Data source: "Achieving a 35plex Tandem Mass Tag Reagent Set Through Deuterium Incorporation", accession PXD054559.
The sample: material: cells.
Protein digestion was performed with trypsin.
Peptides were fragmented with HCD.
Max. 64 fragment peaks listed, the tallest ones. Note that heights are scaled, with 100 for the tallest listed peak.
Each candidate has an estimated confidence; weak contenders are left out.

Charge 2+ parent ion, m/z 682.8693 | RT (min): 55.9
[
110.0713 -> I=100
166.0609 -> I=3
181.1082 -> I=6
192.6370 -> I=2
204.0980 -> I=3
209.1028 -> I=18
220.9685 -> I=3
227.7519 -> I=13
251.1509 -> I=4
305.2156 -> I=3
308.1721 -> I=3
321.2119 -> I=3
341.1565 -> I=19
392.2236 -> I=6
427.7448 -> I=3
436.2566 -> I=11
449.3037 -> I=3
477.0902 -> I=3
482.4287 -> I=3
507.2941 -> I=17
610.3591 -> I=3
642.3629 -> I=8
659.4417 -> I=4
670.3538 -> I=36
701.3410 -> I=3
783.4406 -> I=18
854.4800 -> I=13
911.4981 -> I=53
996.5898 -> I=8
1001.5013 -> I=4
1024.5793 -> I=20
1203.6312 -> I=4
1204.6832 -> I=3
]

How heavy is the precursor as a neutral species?
Applying (m/z − 1.00728) × 2 yields 1363.724 Da.

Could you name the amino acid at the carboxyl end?
Asparagine, N.

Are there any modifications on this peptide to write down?
Yes (a TMTpro tag on the N-terminus).

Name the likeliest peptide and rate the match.
1. (tmtpro)-MAYLAGLHAN, probability 0.99

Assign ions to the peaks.
110.0713 (Imm-H) | 181.1082 (int. HA-28) | 204.0980 (y2) | 209.1028 (int. HA) | 251.1509 (int. LH) | 305.2156 (cleaved tag) | 308.1721 (int. GLH) | 341.1565 (y3) | 436.2566 (b1) | 507.2941 (b2) | 642.3629 (a3) | 670.3538 (b3) | 783.4406 (b4) | 854.4800 (b5) | 911.4981 (b6) | 996.5898 (a7) | 1024.5793 (b7)

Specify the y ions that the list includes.
y2 and y3.

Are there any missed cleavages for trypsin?
None were missed.